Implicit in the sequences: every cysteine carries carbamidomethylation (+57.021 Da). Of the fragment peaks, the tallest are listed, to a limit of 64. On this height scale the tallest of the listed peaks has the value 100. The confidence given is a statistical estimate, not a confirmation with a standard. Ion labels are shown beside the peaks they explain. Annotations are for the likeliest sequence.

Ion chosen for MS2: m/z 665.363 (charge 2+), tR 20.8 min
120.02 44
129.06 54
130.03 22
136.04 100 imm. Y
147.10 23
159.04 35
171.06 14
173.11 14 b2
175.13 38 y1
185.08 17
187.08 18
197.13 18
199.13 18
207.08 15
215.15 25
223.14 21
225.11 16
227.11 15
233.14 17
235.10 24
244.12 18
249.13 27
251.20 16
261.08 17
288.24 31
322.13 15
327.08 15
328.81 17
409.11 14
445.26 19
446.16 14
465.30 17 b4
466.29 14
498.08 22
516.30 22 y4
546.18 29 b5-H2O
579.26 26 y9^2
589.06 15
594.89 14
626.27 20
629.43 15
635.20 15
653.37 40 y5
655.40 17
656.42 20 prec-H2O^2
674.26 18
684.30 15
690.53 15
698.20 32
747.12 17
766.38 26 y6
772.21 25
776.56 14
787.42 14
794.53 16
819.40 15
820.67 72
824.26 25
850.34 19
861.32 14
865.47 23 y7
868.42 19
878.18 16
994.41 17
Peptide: ATYEVIHELVR
Certainty: 99%
Not ruled out: none close
Modified residues: none
Elemental formula: C60H96N16O18
Share of listed intensity explained: 24%
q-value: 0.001

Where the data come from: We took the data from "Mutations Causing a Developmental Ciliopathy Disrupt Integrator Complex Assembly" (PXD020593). The study's record names Drosophila melanogaster and Homo sapiens. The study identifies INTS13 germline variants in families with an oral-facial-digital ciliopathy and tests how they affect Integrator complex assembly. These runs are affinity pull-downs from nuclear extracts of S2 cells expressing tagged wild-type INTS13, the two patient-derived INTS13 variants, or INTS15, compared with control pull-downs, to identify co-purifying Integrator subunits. Peptides were produced with trypsin as the protease. Spectrometer: Orbitrap Fusion. Fragment tolerance: 0.5 m/z.